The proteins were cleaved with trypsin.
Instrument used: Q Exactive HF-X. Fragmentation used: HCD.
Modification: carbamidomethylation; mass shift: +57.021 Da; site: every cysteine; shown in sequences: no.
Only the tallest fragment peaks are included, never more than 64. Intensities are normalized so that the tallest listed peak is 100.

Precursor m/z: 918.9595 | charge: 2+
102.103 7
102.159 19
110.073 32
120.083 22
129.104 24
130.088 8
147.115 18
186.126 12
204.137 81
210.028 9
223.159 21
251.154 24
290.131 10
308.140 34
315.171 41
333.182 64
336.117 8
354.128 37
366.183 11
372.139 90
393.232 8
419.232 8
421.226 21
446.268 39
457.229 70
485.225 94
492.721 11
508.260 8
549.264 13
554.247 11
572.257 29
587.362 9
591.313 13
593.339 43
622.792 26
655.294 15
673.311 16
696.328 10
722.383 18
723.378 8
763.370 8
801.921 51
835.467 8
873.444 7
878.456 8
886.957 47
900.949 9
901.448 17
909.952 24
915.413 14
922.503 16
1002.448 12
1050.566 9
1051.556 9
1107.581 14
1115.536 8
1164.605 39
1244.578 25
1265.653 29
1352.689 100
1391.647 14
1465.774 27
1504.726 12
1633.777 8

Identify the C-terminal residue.
Lysine, written K.

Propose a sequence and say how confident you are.
M[+15.9949]SHISTGGGASLEFIEGK, 98%

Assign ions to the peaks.
| m/z | ion |
|---|---|
| 1352.69 | y14 |
| 485.23 | b4 |
| 372.14 | b3 |
| 204.14 | y2 |
| 457.23 | a4 |
| 333.18 | y3 |
| 801.92 | y16^2+ |
| 886.96 | prec-CH4SO^2+ |
| 593.34 | y5 |
| 315.17 | y3-H2O |
| 446.27 | y4 |
| 1164.61 | y12 |
| 354.13 | b3-H2O |
| 308.14 | b3-CH4SO |
| 110.07 | Imm-H |
| 1265.65 | y13 |
| 572.26 | b5 |
| 1465.77 | y15 |
| 622.79 | b13^2+ |
| 1244.58 | b13 |
| 251.15 | internal-HI |
| 129.10 | y1-H2O |
| 909.95 | prec-H2O^2+ |
| 120.08 | Imm-F |
| 421.23 | b4-CH4SO |
| 223.16 | internal-HI-CO |
| 722.38 | y6 |
| 147.12 | y1 |
| 673.31 | b6 |
| 922.50 | y8 |
| 655.29 | b6-H2O |
| 915.41 | b10 |
| 1107.58 | y11 |
| 1391.65 | b14 |
| 549.26 | b12-H2O^2+ |
| 1504.73 | b15 |
| 186.13 | y2-H2O |
| 1002.45 | b11 |
| 554.25 | b5-H2O |
| 492.72 | b11-H2O^2+ |
| 696.33 | b14^2+ |
| 1050.57 | y10 |
| 835.47 | y7 |
| 1633.78 | b16 |
| 508.26 | b5-CH4SO |
| 1115.54 | b12 |
| 130.09 | y1-NH3 |

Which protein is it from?
Phosphoglycerate kinase (pgk, A0A1D2KJJ8, Brochothrix thermosphacta), residues 365 to 382.

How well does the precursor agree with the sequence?
The expected m/z is 918.9435, making the error +17.5 ppm.